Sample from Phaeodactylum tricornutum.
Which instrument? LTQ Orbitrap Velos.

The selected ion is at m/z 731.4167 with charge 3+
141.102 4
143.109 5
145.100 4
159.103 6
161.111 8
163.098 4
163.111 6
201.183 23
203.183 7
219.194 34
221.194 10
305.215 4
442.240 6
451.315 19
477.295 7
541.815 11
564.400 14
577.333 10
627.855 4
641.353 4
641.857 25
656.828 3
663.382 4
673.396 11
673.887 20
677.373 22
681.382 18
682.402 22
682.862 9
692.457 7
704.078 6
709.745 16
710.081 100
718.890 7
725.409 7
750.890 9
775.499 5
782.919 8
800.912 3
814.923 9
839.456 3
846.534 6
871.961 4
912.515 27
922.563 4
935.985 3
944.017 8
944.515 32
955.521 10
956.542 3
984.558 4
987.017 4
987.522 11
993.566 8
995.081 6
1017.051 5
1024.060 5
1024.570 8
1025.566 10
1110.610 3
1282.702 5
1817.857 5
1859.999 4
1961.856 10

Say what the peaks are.
305.22 = tag ion, 451.32 = y1, 477.30 = b3²⁺, 541.82 = b4²⁺, 564.40 = y2, 577.33 = b5²⁺, 641.86 = b6²⁺, 677.37 = b7²⁺, 692.46 = y3, 710.08 = precursor-CH4SO³⁺, 725.41 = precursor-H2O³⁺, 750.89 = b8²⁺, 775.50 = y4-CH4SO, 814.92 = b9²⁺, 846.53 = y5-CH4SO, 1110.61 = y7, 1282.70 = b6

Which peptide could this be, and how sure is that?
[iTRAQ8plex]-SK[iTRAQ8plex]EEAEAM[Oxidation]QLK[iTRAQ8plex]
Match probability: 0.99
Other candidates: none in contention

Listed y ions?
y1, y2, y3 and y7.